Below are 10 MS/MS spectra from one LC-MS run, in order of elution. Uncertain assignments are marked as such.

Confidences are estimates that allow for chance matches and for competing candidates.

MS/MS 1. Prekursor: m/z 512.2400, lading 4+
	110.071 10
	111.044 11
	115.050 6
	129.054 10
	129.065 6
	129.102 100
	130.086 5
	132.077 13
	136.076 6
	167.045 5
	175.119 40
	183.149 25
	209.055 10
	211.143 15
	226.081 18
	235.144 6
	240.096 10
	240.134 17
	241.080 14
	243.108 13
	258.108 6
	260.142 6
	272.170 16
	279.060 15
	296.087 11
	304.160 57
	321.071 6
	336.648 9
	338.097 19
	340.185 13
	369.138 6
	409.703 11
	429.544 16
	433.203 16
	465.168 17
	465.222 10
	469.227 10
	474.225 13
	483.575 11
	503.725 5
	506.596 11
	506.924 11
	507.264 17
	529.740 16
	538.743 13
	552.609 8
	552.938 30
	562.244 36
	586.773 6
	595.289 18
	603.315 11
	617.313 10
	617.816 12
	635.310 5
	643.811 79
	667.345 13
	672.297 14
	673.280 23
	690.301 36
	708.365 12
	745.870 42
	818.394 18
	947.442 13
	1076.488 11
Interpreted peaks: y1+ +R = 175.119; y2+ +E = 304.160; y3+ +E = 433.203; y4+ +E = 562.244; y5+ +Q = 690.301; y6+ +K = 818.394; y6++ = 409.703; y7+ +E = 947.442; y7++ = 474.225; y8+ +E = 1076.488; y8++ = 538.743; y9++ +L = 595.289; y10++ +P = 643.811; y10+++ = 429.544; b2+ +NQ = 243.108; y5-H2O+ = 672.297; y5-NH3+ = 673.280; y5-H2O++ = 336.648; y7-H2O++ = 465.222; y8-H2O++ = 529.740; y9-NH3++ = 586.773; y10-NH3++ = 635.310; b2-NH3+ = 226.081; internal PL-CO = 183.149; internal PL = 211.143; internal QE-H2O = 240.096; internal QE = 258.108; internal MK = 260.142; internal PLE = 340.185; internal PLEE = 469.227
Proposed sequence: NQEQ[+0.9840]MKPLEEKQEEER (0.85); alternatively NQEQMKPLEEKQEEER isolated at M+1 (0.15)
A deamidated peptide is hard to tell from a heavier isotope of the unmodified one.
Molecular formula: C83H136N24O34S; Calculated mass: 2044.9371 Da; Precursor error: -3.1 ppm; Share of listed intensity explained: 53%; Bonds covered: 11 of 15

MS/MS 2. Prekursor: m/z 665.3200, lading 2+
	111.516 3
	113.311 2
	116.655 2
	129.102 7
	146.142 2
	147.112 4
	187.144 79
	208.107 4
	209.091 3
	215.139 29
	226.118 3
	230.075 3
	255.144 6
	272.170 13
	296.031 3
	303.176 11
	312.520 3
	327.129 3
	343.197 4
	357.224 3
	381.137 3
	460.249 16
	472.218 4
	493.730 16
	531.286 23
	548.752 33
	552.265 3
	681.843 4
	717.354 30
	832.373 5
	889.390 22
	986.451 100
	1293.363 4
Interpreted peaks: y2+ +PR = 272.170; y4+ +ST = 460.249; y5+ +A = 531.286; y7+ +GE = 717.354; y8+ +D = 832.373; y9+ +G = 889.390; y10+ +P = 986.451; y10++ = 493.730; b2+ +TL = 215.139; b3+ +Q = 343.197; y2-NH3+ = 255.144; y11-H2O++ = 548.752; a2+ = 187.144; internal QP = 226.118; internal GDG = 230.075; internal PGDG = 327.129
Proposed sequence: TLQPGDGEASTPR isolated at M+1 (0.90)
Molecular formula: C54H89N17O22; Calculated mass: 1327.6368 Da; Share of listed intensity explained: 85%; Bonds covered: 8 of 12

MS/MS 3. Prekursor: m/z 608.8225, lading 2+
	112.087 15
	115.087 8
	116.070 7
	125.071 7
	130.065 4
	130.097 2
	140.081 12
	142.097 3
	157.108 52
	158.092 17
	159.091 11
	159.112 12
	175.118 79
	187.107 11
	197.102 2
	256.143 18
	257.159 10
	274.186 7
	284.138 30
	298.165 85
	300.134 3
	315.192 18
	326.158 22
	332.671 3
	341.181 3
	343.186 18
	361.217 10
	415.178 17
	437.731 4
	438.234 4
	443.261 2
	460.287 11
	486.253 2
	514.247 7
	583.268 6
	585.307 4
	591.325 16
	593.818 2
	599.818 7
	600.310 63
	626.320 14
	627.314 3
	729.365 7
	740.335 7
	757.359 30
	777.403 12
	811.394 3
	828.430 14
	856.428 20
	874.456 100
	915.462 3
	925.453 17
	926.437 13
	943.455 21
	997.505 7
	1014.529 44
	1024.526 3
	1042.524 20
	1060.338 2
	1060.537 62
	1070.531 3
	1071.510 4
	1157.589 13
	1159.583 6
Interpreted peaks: y1+ +R = 175.118; y2+ +V = 274.186; y3+ +S = 361.217; y4+ +V = 460.287; y5+ +M = 591.325; y6+ +W = 777.403; y7+ +P = 874.456; y7++ = 437.731; y8+ +W = 1060.537; b2+ +RW = 343.186; b4+ +PW = 626.320; b5+ +M = 757.359; b6+ +V = 856.428; b7+ +S = 943.455; b8+ +V = 1042.524; y1-H2O+ = 157.108; y1-NH3+ = 158.092; y2-NH3+ = 257.159; y4-NH3+ = 443.261; b2-NH3+ = 326.158; b5-NH3+ = 740.335; b7-H2O+ = 925.453; b7-NH3+ = 926.437; a2+ = 315.192; a5+ = 729.365; a6+ = 828.430; a7+ = 915.462; a8+ = 1014.529; prec-H2O++ = 599.818; prec-NH3++ = 600.310; internal VS-CO = 159.112; internal VS = 187.107; internal WP-CO = 256.143; internal WP = 284.138; internal PWM = 415.178; internal PWMV = 514.247; immonium R-NH3 = 112.087; immonium W = 159.091; y7++ 13C = 438.234
Proposed sequence: RWPWMVSVR (0.99)
Molecular formula: C57H85N17O11S; Calculated mass: 1215.6335 Da; Precursor error: -2.5 ppm; Share of listed intensity explained: 81%; Bonds covered: 8 of 8

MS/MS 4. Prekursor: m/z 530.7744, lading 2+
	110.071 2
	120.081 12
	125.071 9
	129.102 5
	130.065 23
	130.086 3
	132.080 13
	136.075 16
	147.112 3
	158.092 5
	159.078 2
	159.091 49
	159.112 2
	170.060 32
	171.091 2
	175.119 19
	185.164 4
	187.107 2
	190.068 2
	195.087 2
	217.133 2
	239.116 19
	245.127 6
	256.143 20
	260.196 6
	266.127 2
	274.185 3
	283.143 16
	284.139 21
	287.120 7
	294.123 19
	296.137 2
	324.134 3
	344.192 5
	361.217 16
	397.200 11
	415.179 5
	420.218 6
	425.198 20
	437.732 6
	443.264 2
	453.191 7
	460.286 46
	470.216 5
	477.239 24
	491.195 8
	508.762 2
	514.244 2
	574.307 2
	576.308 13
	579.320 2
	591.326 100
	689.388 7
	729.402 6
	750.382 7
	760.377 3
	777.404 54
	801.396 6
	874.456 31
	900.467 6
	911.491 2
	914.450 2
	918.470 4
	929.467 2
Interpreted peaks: y1+ +R = 175.119; y2+ +V = 274.185; y3+ +S = 361.217; y4+ +V = 460.286; y5+ +M = 591.326; y6+ +W = 777.404; y7+ +P = 874.456; y7++ = 437.732; b2+ +WP = 284.139; b3+ +W = 470.216; y1-NH3+ = 158.092; y3-NH3+ = 344.192; y6-NH3+ = 760.377; b2-H2O+ = 266.127; a2+ = 256.143; internal VS-CO = 159.112; internal VS = 187.107; internal PWM = 415.179; internal PWMV = 514.244; immonium W = 159.091
Proposed sequence: WPWMVSVR (0.99)
Molecular formula: C51H73N13O10S; Calculated mass: 1059.5324 Da; Precursor error: +1.7 ppm; Share of listed intensity explained: 53%; Bonds covered: 7 of 7

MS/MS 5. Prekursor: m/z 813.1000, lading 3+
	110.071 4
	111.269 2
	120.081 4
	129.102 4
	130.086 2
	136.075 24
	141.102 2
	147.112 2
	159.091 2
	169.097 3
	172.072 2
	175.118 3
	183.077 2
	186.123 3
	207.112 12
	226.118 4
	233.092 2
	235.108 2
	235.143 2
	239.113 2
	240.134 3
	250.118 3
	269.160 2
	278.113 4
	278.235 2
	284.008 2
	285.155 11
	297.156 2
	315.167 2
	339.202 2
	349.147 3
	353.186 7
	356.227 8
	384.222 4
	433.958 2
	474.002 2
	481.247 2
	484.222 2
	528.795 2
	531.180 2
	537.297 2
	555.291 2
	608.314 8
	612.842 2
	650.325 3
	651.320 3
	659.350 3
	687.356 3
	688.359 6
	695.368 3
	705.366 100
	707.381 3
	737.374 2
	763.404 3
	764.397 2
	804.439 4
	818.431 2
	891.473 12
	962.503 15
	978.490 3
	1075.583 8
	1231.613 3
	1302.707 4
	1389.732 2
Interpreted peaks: y1+ +R = 175.118; y6+ = 608.314; y7+ +P = 705.366; y7++ = 353.186; y8+ +V = 804.439; y9+ +S = 891.473; y10+ +A = 962.503; y11+ +L = 1075.583; y13+ +NL = 1302.707; b3+ +LGN = 285.155; b4+ +V = 384.222; y7-H2O+ = 687.356; b7-H2O+ = 695.368; b12-H2O+ = 1231.613; a4+ = 356.227; internal PA-CO = 141.102; internal PA = 169.097; internal GN = 172.072; internal FS-CO = 207.112; internal PAG = 226.118; internal FS = 235.108; internal PAGA = 297.156; immonium H = 110.071; immonium F = 120.081
Proposed sequence: LGNVN[+0.9840]TLGLDHNLLASVPAGAFSR (0.60); alternatively LGNVNTLGLDHNLLASVPAGAFSR isolated at M+1 (0.25); alternatively something unlisted (0.15)
A deamidated peptide is hard to tell from a heavier isotope of the unmodified one.

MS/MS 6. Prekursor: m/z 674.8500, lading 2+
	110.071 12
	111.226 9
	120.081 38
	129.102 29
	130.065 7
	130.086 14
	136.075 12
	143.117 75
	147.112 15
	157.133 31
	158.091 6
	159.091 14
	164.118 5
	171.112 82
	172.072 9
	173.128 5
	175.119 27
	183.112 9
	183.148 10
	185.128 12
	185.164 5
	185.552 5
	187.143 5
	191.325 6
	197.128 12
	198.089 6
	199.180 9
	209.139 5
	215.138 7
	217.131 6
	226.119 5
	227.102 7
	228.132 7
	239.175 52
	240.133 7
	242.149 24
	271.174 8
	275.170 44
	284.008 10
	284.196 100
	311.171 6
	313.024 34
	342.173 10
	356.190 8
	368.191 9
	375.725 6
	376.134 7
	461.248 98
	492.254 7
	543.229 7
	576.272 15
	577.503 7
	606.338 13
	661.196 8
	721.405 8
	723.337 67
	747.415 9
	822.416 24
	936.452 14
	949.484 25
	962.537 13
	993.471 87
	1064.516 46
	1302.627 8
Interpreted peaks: y1+ +K = 147.112; y3+ +GA = 275.170; y4+ +W = 461.248; y5+ +D = 576.272; y6+ +F = 723.337; y7+ +V = 822.416; y8+ +N = 936.452; y9+ +G = 993.471; y10+ +A = 1064.516; b2+ +GL = 171.112; b3+ +L = 284.196; y1-H2O+ = 129.102; y1-NH3+ = 130.086; a2+ = 143.117; internal LA-CO = 157.133; internal GN = 172.072; internal LA = 185.128; internal LAG = 242.149; internal AGNV = 342.173; internal LAGN = 356.190; immonium F = 120.081; immonium W = 159.091
Proposed sequence: GLLAGNVFDWGAK isolated at M+1 (0.90)
Molecular formula: C63H94N16O17; Calculated mass: 1346.6983 Da; Share of listed intensity explained: 67%; Bonds covered: 10 of 12

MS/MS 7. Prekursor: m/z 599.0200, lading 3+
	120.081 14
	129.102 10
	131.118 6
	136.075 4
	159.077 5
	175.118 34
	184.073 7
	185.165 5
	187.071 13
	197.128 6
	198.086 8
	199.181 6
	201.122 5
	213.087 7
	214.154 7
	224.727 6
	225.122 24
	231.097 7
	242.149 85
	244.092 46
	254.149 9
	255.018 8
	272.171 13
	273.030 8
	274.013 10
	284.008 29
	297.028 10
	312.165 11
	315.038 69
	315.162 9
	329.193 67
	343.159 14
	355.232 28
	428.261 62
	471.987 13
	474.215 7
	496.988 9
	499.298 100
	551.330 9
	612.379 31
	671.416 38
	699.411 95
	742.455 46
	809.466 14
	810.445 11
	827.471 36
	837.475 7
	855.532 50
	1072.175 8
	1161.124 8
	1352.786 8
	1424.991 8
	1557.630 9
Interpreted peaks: y1+ +R = 175.118; y2+ +P = 272.171; y3+ +G = 329.193; y4+ +V = 428.261; y5+ +A = 499.298; y6+ +L = 612.379; y7+ +S = 699.411; y8+ +Q = 827.471; b2+ +IQ = 242.149; b3+ +I = 355.232; y3-NH3+ = 312.165; y8-H2O+ = 809.466; y8-NH3+ = 810.445; b2-NH3+ = 225.122; b8-NH3+ = 837.475; a2+ = 214.154; internal SL = 201.122; internal TE-H2O = 213.087; internal TE = 231.097; internal VGP = 254.149
Proposed sequence: IQIVGLTELQSLAVGPR isolated at M+1 (0.90)
Molecular formula: C80H140N22O24; Calculated mass: 1793.0411 Da; Share of listed intensity explained: 56%; Bonds covered: 10 of 16

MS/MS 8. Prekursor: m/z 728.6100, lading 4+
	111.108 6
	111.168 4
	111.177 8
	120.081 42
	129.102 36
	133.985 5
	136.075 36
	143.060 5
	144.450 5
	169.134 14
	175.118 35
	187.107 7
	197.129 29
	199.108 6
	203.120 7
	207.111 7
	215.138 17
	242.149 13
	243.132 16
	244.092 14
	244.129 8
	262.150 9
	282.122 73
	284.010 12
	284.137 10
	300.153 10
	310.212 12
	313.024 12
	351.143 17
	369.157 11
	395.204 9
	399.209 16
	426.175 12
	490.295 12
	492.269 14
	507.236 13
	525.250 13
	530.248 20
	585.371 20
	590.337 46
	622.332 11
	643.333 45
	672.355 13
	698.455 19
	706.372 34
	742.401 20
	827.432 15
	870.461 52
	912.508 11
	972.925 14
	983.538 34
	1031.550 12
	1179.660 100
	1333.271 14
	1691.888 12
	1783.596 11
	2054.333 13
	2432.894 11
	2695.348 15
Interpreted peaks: y1+ +R = 175.118; y2+ +S = 262.150; y3+ +H = 399.209; y4+ +M = 530.248; y5+ +I = 643.333; y6+ +V = 742.401; y7+ +Q = 870.461; y8+ +L = 983.538; y10+ +PV = 1179.660; y10++ = 590.337; b3+ +VGS = 244.129; b6-H2O+ = 622.332; a2+ = 129.102; internal PVL = 310.212
Proposed sequence: VGSPWIDQM[+15.9949]TQTASDVPVLQVIMHSR (0.90)
Molecular formula: C126H203N35O40S2; Calculated mass: 2910.4368 Da; Precursor error: -8.9 ppm; Share of listed intensity explained: 40%; Bonds covered: 10 of 25

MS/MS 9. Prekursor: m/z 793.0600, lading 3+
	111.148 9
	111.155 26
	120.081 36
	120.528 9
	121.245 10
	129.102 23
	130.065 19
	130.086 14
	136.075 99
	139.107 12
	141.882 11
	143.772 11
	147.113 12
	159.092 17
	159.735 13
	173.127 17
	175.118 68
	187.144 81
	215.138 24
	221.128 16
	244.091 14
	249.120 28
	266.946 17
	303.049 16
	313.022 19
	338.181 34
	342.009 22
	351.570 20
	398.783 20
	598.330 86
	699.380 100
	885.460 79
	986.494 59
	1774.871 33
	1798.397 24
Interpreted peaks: y1+ +R = 175.118; y2+ +Y = 338.181; y4+ +FL = 598.330; y5+ +T = 699.380; y6+ +W = 885.460; b2+ +TI = 215.138; a2+ = 187.144; internal TF-CO = 221.128; internal QD = 244.091; internal TF = 249.120; immonium F = 120.081; immonium Y = 136.075; immonium W = 159.092
Proposed sequence: TIEN[+0.9840]KQDAVDYLTWTFLYR (0.45); alternatively TIENKQ[+0.9840]DAVDYLTWTFLYR (0.30); alternatively TIENKQDAVDYLTWTFLYR isolated at M+1 (0.15)

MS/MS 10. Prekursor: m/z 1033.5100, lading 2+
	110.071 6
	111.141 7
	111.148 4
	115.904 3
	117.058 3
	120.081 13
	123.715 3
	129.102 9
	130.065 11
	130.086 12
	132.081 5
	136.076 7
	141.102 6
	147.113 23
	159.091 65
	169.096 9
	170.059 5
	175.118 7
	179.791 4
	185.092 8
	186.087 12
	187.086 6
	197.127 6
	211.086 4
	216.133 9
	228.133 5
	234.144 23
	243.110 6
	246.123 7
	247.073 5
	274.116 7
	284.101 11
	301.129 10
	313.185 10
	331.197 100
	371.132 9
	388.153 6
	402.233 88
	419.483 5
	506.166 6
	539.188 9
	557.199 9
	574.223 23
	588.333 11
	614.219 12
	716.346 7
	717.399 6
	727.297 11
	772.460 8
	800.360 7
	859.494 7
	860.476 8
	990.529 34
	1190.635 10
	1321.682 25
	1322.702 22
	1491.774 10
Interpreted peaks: y1+ +K = 147.113; y2+ +S = 234.144; y3+ +P = 331.197; y4+ +A = 402.233; y6+ +SV = 588.333; y8+ +AL = 772.460; y9+ +S = 859.494; y10+ +M = 990.529; y12+ +TV = 1190.635; y13+ +M = 1321.682; y15+ +GI = 1491.774; b5+ = 574.223; y1-H2O+ = 129.102; y1-NH3+ = 130.086; y2-H2O+ = 216.133; y3-H2O+ = 313.185; b3-H2O+ = 371.132; b5-NH3+ = 557.199; b6-NH3+ = 614.219; b7-NH3+ = 727.297; internal AP-CO = 141.102; internal AP = 169.096; internal PS = 185.092; internal NA = 186.087; internal NAG = 243.110; internal SW-CO = 246.123; internal SW = 274.116; internal WN = 301.129; immonium W = 159.091
Proposed sequence: DSWNAGIMTVMSALSVAPSK isolated at M+1 (0.90)
Molecular formula: C89H145N23O29S2; Calculated mass: 2064.0020 Da; Share of listed intensity explained: 75%; Bonds covered: 11 of 19

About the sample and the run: The sample derives from Homo sapiens. enzyme=trypsin. MS/MS fragmentation: HCD.